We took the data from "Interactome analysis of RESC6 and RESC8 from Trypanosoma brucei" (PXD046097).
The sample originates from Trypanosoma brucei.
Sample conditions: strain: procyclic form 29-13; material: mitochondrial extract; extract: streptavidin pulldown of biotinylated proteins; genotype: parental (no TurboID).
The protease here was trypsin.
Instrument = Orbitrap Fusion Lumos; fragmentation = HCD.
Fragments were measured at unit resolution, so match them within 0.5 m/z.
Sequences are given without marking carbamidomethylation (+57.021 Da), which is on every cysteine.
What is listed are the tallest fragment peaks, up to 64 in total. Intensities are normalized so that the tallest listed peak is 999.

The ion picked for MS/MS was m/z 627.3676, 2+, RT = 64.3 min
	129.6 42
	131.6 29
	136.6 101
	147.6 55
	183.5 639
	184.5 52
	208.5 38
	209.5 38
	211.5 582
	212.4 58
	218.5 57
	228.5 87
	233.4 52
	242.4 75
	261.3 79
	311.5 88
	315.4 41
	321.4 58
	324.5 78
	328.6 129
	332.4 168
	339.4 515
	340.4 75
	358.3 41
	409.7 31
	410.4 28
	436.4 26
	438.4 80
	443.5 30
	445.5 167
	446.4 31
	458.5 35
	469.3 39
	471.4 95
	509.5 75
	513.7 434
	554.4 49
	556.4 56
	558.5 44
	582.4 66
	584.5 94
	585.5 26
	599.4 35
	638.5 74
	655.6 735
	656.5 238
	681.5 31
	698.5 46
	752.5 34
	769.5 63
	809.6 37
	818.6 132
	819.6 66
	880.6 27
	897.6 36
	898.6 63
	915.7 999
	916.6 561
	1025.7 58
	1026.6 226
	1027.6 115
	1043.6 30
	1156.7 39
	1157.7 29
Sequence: PLQPYPLLNAK [very high]
Formula: C60H96N14O15; Error: +2.1 ppm; Organism: Trypanosoma brucei; Observed mass: 1252.721 Da; Termini: one end was not made by the enzyme; Order not shown by the fragments: P1-L2, A10-K11
Interpreted peaks:
a2	183.5
b2	211.5
y2	218.5
a3	311.5
y3-NH3	315.4
b3-H2O	321.4
y6++	328.6
y3	332.4
b3	339.4
b4	436.4
y4	445.5
y4 M+1	446.4
y8++	458.5
y5	558.5
b5-NH3	582.4
b5	599.4
y6-NH3	638.5
y6	655.6
y6 M+1	656.5
b7	809.6
y7	818.6
y7 M+1	819.6
y8-H2O	897.6
y8-NH3	898.6
y8	915.7
y8 M+1	916.6
y9-H2O	1025.7
y9-NH3	1026.6
y9-NH3 M+1	1027.6